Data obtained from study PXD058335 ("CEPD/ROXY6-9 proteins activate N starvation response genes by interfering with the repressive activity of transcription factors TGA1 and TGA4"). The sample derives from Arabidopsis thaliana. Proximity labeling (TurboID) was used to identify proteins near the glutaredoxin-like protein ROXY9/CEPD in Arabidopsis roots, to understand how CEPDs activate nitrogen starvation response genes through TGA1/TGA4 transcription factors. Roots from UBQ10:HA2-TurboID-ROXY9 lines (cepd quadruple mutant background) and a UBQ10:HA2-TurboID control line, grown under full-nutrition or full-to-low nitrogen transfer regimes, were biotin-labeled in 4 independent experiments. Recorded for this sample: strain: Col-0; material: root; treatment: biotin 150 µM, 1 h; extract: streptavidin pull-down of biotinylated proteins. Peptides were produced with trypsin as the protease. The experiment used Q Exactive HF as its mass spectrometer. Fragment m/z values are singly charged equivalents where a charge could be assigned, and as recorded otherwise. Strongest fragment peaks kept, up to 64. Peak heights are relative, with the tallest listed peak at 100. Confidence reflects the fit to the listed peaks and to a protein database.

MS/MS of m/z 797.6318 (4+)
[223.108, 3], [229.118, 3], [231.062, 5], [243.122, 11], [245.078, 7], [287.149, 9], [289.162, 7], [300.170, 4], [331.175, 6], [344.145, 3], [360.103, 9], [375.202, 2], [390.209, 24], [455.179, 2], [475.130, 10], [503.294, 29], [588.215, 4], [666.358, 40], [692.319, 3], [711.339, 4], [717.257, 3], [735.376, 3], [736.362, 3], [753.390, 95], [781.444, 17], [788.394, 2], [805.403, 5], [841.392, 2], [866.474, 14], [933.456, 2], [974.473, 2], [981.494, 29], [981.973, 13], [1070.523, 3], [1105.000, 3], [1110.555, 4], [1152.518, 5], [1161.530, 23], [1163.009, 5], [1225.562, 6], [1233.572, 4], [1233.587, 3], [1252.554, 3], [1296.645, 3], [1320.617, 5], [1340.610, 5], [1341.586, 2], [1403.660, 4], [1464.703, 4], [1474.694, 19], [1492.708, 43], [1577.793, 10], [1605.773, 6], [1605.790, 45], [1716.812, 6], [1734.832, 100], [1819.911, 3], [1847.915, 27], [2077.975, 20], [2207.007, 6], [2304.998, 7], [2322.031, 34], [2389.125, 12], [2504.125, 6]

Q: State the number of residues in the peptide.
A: It contains 27 residues.

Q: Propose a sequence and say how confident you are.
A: KDFETAIQHYSTAIEIDDEDISYLTNR
How sure: near certain, 99%
Close rivals: nothing close

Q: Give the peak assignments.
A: internal ID at 229.118; internal DD at 231.062; internal DE at 245.078; y2 at 289.162; internal IDD at 344.145; internal DDE at 360.103; y3 at 390.209; internal DDED at 475.130; y4 at 503.294; y5 at 666.358; b6 at 692.319; b12^2 at 711.339; y6-18 at 735.376; y6-17 at 736.362; y6 at 753.390; b7 at 805.403; b22^3 at 841.392; y7 at 866.474; b8 at 933.456; y8 at 981.494; b17^2 at 981.973; b9 at 1070.523; y9 at 1110.555; b20-18^2 at 1152.518; b20^2 at 1161.530; y10 at 1225.562; b10 at 1233.587; b11 at 1320.617; y11 at 1340.610; b12-18 at 1403.660; a13 at 1464.703; b13-18 at 1474.694; b13 at 1492.708; a14 at 1577.793; b14 at 1605.790; b15-18 at 1716.812; b15 at 1734.832; a16 at 1819.911; b16 at 1847.915; b18 at 2077.975; b19 at 2207.007; b20-17 at 2304.998; b20 at 2322.031; b22-18 at 2504.125